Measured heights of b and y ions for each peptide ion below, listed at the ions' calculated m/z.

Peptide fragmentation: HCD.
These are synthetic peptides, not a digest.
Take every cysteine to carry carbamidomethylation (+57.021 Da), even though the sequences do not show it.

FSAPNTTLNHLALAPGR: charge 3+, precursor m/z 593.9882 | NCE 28
(175.119,1) y1
(235.108,14) b2
(306.145,2) b3
(329.193,18) y3
(400.230,13) y4
(417.751,2) y8²⁺
(474.772,2) y9²⁺
(513.314,14) y5
(531.314,3) y10²⁺
(542.265,1) b10²⁺
(581.838,8) y11²⁺
(584.352,32) y6
(632.362,14) y12²⁺
(689.383,17) y13²⁺
(690.867,2) b13²⁺
(697.436,10) y7
(737.910,100) y14²⁺
(773.428,31) y15²⁺
(816.944,17) y16²⁺
(834.494,5) y8
(948.537,7) y9
(1061.621,3) y10
(1162.669,2) y11
(1263.717,1) y12

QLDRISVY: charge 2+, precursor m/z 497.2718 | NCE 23
(182.081,100) y1
(242.150,5) b2
(281.150,19) y2
(357.201,9) b6²⁺
(368.182,2) y3
(406.735,10) b7²⁺
(626.362,3) b5
(637.367,2) y5
(752.394,21) y6
(812.462,56) b7
(865.478,4) y7

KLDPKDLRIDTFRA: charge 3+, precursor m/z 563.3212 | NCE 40
(242.186,4) b2
(246.156,3) y2
(357.213,16) b3
(393.224,3) y3
(439.746,2) y7²⁺
(454.266,2) b4
(494.272,33) y4
(496.288,100) y8²⁺
(553.801,9) y9²⁺
(609.299,6) y5
(617.849,6) y10²⁺
(666.375,92) y11²⁺
(697.388,3) b6
(722.383,9) y6
(723.889,7) y12²⁺
(780.431,6) y13²⁺

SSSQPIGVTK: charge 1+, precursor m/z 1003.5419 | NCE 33
(147.113,3) y1
(175.071,7) b2
(248.160,12) y2
(347.229,3) y3
(390.162,12) b4
(404.250,44) y4
(487.215,7) b5
(517.334,3) y5
(600.299,4) b6
(614.387,100) y6
(657.320,8) b7
(742.446,2) y7
(756.389,13) b8
(829.478,4) y8
(857.436,3) b9

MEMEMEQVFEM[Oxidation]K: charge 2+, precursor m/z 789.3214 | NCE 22
(147.113,11) y1
(261.090,100) b2
(294.148,11) y2
(392.131,32) b3
(423.191,32) y3
(521.173,32) b4
(570.259,84) y4
(659.280,63) y10²⁺
(669.328,32) y5
(723.801,11) y11²⁺
(781.257,11) b6
(797.386,26) y6
(926.429,53) y7
(1008.383,32) b8
(1057.469,47) y8
(1155.452,11) b9
(1186.512,53) y9
(1317.552,58) y10

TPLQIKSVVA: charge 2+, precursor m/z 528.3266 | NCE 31
(189.123,100) y2
(199.108,59) b2
(312.192,34) b3
(375.224,6) y4
(384.734,8) b7²⁺
(429.276,4) y8²⁺
(434.269,33) b8²⁺
(440.250,56) b4
(477.803,83) y9²⁺
(483.803,27) b9²⁺
(503.319,33) y5
(553.334,62) b5
(616.403,49) y6
(681.429,32) b6
(744.461,52) y7
(768.461,52) b7
(857.545,54) y8
(867.530,87) b8
(954.598,8) y9
(966.598,11) b9

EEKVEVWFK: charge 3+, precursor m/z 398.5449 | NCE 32
(147.113,55) y1
(240.634,3) y3²⁺
(290.168,2) y4²⁺
(294.181,100) y2
(480.261,53) y3
(486.256,5) b4
(579.329,13) y4
(615.298,3) b5
(708.372,6) y5
(807.440,4) y6

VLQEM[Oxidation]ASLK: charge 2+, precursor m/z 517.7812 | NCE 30
(147.113,30) y1
(213.160,36) b2
(260.197,11) y2
(341.218,6) b3
(347.229,13) y3
(411.705,14) y7²⁺
(418.266,8) y4
(468.247,20) y8²⁺
(470.261,2) b4
(565.301,12) y5
(694.344,47) y6
(822.403,100) y7
(935.487,20) y8

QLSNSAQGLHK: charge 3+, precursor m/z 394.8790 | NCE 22
(147.113,8) y1
(227.642,3) y4²⁺
(242.150,4) b2
(284.172,9) y2
(291.672,5) y5²⁺
(327.190,6) y6²⁺
(370.706,22) y7²⁺
(397.256,3) y3
(427.728,21) y8²⁺
(443.225,2) b4
(454.277,30) y4
(471.244,100) y9²⁺
(518.762,3) b10²⁺
(527.786,8) y10²⁺
(530.257,8) b5
(582.336,32) y5
(601.294,2) b6
(653.373,10) y6
(740.405,9) y7

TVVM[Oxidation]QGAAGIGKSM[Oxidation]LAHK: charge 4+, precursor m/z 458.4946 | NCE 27
(147.113,10) y1
(201.123,24) b2
(284.172,6) y2
(300.192,4) b3
(334.192,4) y9³⁺
(353.199,5) y10³⁺
(355.209,2) y3
(376.878,10) y11³⁺
(415.731,3) y7²⁺
(444.242,54) y8²⁺
(447.227,9) b4
(468.293,2) y4
(500.784,21) y9²⁺
(511.262,11) y15³⁺
(529.295,99) y10²⁺
(544.285,22) y16³⁺
(564.813,100) y11²⁺
(565.305,61) b12²⁺
(575.286,4) b5
(600.332,20) y12²⁺
(608.821,1) b13²⁺
(628.843,18) y13²⁺
(632.307,30) b6
(692.872,18) y14²⁺
(702.360,11) y6
(703.344,13) b7
(766.390,4) y15²⁺
(774.400,2) b16²⁺
(830.455,1) y7
(831.403,2) b9
(887.477,9) y8

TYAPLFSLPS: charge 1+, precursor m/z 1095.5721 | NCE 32
(203.103,100) y2
(265.118,64) b2
(336.155,84) b3
(433.208,53) b4
(546.292,62) b5
(693.361,53) b6
(780.393,53) b7
(831.461,32) y8
(893.477,31) b8

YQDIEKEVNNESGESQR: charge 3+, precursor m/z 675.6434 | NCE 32
(175.119,12) y1
(292.129,53) b2
(303.178,5) y2
(332.156,1) y6²⁺
(390.210,29) y3
(407.156,29) b3
(453.714,2) b7²⁺
(519.252,9) y4
(520.240,5) b4
(560.255,2) y10²⁺
(576.274,47) y5
(617.291,2) b10²⁺
(649.283,4) b5
(663.306,100) y6
(681.812,1) b11²⁺
(688.824,16) y12²⁺
(753.345,13) y13²⁺
(753.839,10) b13²⁺
(777.378,1) b6
(792.348,24) y7
(809.887,8) y14²⁺
(867.400,35) y15²⁺
(906.391,23) y8
(931.430,3) y16²⁺
(1005.489,4) b8
(1020.434,23) y9
(1119.532,16) b9
(1248.545,13) y11
(1376.640,3) y12
(1505.683,1) y13